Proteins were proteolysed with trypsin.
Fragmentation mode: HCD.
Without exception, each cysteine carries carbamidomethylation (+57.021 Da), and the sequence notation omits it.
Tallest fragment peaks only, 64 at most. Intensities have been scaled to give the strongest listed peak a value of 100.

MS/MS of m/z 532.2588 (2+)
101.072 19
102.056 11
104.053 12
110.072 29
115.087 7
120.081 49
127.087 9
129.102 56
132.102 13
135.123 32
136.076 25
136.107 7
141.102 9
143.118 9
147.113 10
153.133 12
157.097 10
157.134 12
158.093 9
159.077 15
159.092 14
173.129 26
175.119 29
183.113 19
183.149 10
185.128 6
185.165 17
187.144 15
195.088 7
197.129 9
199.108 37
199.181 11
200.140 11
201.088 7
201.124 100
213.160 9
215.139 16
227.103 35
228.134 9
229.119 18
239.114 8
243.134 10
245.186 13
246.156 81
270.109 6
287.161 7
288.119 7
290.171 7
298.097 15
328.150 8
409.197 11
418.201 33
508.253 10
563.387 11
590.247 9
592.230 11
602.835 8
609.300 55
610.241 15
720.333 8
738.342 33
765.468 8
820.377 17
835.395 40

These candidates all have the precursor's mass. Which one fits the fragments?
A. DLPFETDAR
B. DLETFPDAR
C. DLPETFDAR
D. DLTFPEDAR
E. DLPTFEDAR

The answer is C. Ion types: b and y; matched: 6 for A, 5 for B, 8 for C, 5 for D and 6 for E.

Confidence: 0.99
What each peak is: Imm-E 102.056; Imm-F 120.081; y1-NH3 158.093; y1 175.119; int PE-CO 199.108; a2 201.124; int PE 227.103; b2 229.119; y2 246.156; int PET 328.150; y7-H2O++ 409.197; y7++ 418.201; y4 508.253; int PETFD 590.247; y5 609.300; y6-H2O 720.333; y6 738.342; y7 835.395